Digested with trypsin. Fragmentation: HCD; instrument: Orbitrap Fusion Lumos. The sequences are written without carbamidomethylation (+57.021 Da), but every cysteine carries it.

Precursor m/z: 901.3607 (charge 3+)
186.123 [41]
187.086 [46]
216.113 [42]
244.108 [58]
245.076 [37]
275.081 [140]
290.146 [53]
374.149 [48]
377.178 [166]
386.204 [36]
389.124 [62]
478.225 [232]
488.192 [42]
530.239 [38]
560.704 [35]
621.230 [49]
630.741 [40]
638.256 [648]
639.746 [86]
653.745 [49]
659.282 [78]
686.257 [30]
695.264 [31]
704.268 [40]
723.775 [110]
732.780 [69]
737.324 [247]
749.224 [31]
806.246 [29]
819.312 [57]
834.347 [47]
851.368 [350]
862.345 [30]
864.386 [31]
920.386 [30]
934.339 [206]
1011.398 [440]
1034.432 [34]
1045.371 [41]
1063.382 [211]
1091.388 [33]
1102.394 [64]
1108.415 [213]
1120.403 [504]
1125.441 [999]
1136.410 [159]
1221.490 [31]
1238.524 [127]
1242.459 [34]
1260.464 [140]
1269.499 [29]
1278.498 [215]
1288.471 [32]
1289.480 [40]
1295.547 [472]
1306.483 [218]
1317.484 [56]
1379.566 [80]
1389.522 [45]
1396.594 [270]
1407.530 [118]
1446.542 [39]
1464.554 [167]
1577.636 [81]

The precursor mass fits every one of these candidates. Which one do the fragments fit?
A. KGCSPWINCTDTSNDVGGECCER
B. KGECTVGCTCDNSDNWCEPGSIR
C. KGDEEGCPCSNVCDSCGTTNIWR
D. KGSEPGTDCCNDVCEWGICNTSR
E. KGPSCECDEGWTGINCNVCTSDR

Best fit: E
b and y ions matched in the spectrum: 2 for A, 1 for B, 3 for C, 1 for D and 26 for E.

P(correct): 0.99
Labelled peaks: 186.123 [b2] | 216.113 [internal-GW-CO] | 244.108 [internal-GW] | 245.076 [internal-DE] | 275.081 [internal-NC] | 290.146 [y2] | 374.149 [internal-CNV] | 377.178 [y3] | 386.204 [internal-TGIN] | 389.124 [internal-NCN] | 478.225 [y4] | 488.192 [internal-NCNV] | 530.239 [b5] | 560.704 [b10^2] | 621.230 [y5-NH3] | 638.256 [y5] | 653.745 [b11^2] | 659.282 [b6] | 695.264 [b12-H2O^2] | 704.268 [b12^2] | 723.775 [b13-H2O^2] | 732.780 [b13^2] | 737.324 [y6] | 749.224 [internal-PSCECD] | 819.312 [b7] | 834.347 [y7-NH3] | 851.368 [y7] | 934.339 [b8] | 1011.398 [y8] | 1045.371 [b9-H2O] | 1063.382 [b9] | 1102.394 [b10-H2O] | 1108.415 [y9-NH3] | 1120.403 [b10] | 1125.441 [y9] | 1221.490 [y10-NH3] | 1238.524 [y10] | 1288.471 [b11-H2O] | 1289.480 [b11-H2O isotope] | 1295.547 [y11] | 1306.483 [b11] | 1379.566 [y12-NH3] | 1389.522 [b12-H2O] | 1396.594 [y12] | 1407.530 [b12] | 1446.542 [b13-H2O] | 1464.554 [b13] | 1577.636 [b14]